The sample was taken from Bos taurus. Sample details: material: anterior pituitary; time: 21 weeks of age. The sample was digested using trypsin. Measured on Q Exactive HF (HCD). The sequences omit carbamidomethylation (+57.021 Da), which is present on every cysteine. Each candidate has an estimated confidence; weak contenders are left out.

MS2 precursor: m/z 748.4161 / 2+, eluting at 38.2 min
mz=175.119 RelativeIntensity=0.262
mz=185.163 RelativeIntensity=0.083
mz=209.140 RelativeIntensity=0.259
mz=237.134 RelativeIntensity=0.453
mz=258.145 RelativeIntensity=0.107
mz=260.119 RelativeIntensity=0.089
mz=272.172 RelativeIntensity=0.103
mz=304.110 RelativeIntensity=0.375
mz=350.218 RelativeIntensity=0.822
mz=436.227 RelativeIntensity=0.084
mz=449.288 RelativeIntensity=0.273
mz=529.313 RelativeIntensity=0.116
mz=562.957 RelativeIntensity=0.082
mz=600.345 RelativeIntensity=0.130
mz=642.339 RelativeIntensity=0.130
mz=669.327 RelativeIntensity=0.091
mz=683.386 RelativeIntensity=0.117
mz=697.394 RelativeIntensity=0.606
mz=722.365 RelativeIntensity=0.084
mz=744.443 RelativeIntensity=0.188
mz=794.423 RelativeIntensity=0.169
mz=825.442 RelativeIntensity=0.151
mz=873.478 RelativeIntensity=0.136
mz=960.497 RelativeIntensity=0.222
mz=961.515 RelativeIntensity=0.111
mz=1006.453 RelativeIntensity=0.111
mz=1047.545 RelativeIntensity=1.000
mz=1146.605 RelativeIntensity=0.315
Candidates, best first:
* LVHVSSEGASLQLR (confidence 99%)
Mods: none; Formula: C64H110N20O21; Calculated mass: 1494.8154 Da; Error: +1.5 ppm; Bond coverage: 7 of 13; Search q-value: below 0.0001; Protein match: Lysosomal alpha-glucosidase (GAA, Q9MYM4); Residues: 874-887; Order not shown by the fragments: L1-V2, G8-L13
Peaks accounted for: y1 +R 175.119; y7 744.443; y8 +E 873.478; y9 +S 960.497; y10 +S 1047.545; y11 +V 1146.605; y12 2+ +H 642.339; b3 +LVH 350.218; b4 +V 449.288; a2 185.163; internal VH-CO 209.140; internal VH 237.134